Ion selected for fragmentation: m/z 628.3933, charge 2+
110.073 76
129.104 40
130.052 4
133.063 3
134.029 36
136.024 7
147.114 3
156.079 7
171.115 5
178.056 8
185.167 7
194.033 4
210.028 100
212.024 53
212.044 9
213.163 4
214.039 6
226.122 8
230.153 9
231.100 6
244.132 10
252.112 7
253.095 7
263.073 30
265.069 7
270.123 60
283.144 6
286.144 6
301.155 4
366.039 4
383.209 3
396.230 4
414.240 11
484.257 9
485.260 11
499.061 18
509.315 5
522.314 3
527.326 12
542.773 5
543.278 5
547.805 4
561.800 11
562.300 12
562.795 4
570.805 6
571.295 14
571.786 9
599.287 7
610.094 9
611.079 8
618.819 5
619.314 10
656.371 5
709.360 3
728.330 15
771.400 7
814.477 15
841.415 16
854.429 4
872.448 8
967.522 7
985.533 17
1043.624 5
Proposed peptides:
#1 LVTKPELGATVK 90%
Molecular formula: C57H102N14O17 | Theoretical neutral mass: 1254.7547 Da | Mass error: +13.8 ppm
Fragment annotation: y1 (147.114) | y8 (814.477) | y10 (1043.624) | y10++ (522.314) | b2 (213.163) | y1-H2O (129.104) | a2 (185.167)
Probable second peptide in the scan: LGDKLEDTIHN (2+), giving y1 (133.063) | b2 (171.115) | y2 (270.123) | b3 (286.144) | y3 (383.209) | b4 (414.240) | y4 (484.257) | b5 (527.326) | y5 (599.287) | b6 (656.371) | y6 (728.330) | b7 (771.400) | y7 (841.415) | b8 (872.448) | b9 (985.533)

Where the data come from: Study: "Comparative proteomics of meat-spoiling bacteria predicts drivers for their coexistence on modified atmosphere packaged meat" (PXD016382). Sample details: material: bacterial cells; medium: meat simulation medium; time: exponential growth phase. For digestion, trypsin was used. The spectra come from Q Exactive HF-X, and fragmentation was by HCD.